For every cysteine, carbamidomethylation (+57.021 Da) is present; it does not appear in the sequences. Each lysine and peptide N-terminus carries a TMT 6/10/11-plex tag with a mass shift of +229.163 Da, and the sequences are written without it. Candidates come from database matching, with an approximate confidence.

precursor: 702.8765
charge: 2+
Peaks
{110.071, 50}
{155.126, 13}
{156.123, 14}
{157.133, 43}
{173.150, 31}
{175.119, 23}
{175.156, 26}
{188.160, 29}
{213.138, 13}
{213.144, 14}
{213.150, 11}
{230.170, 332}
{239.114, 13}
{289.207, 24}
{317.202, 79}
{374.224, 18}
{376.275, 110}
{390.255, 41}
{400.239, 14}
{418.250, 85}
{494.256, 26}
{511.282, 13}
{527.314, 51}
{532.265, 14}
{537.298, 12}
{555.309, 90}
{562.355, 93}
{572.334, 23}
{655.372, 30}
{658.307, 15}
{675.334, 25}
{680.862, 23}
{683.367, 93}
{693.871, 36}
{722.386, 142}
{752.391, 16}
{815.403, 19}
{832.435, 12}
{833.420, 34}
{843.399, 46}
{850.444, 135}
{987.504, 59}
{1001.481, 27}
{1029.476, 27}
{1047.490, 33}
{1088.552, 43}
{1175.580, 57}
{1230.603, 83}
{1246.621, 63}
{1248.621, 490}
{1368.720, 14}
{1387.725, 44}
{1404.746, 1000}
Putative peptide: STHQCWK
Certainty: 99%
Not ruled out: none in contention
Theoretical neutral mass: 1403.7385 Da | Explained intensity: 70% | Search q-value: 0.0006 | From protein: Inorganic pyrophosphatase 2, mitochondrial (PPA2, Q9H2U2) | Measured neutral mass: 1403.738 Da | Order not shown by the fragments: none
Matched peaks: 376.275 (y1 +K), 562.355 (y2 +W), 722.386 (y3 +C), 850.444 (y4 +Q), 987.504 (y5 +H), 494.256 (y5 2+), 1088.552 (y6 +T), 317.202 (b1 +S), 418.250 (b2 +T), 555.309 (b3 +H), 683.367 (b4 +Q), 843.399 (b5 +C), 1029.476 (b6 +W), 832.435 (y4-H2O), 833.420 (y4-NH3), 400.239 (b2-H2O), 537.298 (b3-H2O), 289.207 (a1), 390.255 (a2), 527.314 (a3), 655.372 (a4), 815.403 (a5), 1001.481 (a6), 693.871 (parent-H2O 2+), 1404.746 (parent), 110.071 (imm(H)), 230.170 (tag ion)

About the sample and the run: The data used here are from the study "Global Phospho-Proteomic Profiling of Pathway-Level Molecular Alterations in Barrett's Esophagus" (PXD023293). The specimen is from Homo sapiens. Sample conditions: material: esophageal biopsy; multiplexed: Barrett's esophagus, paired adjacent normal and non-Barrett's control biopsies. Peptides were generated by digestion with trypsin. The instrument was Q Exactive HF-X. Processing: isotope clusters collapsed and converted to charge 1; other peaks left as measured.